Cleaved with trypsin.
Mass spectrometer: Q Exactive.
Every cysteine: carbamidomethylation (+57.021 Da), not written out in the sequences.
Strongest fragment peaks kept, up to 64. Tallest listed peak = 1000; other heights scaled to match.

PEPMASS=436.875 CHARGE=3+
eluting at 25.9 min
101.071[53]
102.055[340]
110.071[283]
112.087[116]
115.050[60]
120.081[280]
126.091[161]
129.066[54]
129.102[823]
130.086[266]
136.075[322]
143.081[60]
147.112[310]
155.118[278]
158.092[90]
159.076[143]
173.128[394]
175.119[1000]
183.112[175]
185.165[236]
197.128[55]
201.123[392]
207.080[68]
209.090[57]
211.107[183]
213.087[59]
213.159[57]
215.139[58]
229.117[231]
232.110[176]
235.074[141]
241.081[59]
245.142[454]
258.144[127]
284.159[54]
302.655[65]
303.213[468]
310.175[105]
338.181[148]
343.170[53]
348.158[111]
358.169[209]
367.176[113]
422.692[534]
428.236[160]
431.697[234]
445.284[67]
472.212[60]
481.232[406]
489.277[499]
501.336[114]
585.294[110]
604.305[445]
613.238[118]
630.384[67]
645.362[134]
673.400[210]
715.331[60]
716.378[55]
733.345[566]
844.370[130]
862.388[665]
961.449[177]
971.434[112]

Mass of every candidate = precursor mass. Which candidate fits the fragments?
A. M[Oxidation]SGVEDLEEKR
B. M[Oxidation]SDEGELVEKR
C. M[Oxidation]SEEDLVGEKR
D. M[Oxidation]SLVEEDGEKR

M[Oxidation]SLVEEDGEKR, labeled D. In terms of matched b and y ions, the counts are 3 for A, 3 for B, 5 for C and 14 for D.

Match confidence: very strong
Matched peaks: {"175.119": "y1", "862.388": "y7", "733.345": "y6", "422.692": "y7-H2O(2+)", "489.277": "y4", "303.213": "y2", "245.142": "y4(2+)", "604.305": "y5", "481.232": "y8(2+)", "173.128": "internal-SL-CO", "201.123": "internal-SL", "102.055": "imm E", "185.165": "internal-LV-CO", "431.697": "y7(2+)", "229.117": "internal-VE", "358.169": "y6-H2O(2+)", "211.107": "internal-VE-H2O", "961.449": "y8", "183.112": "internal-SL-H2O", "235.074": "b2", "844.370": "y7-H2O", "258.144": "internal-EK", "112.087": "imm R-NH3", "367.176": "y6(2+)", "348.158": "b3", "158.092": "y1-NH3", "207.080": "a2", "302.655": "y5(2+)", "715.331": "y6-H2O", "213.159": "internal-LV", "284.159": "b3-CH4SO"}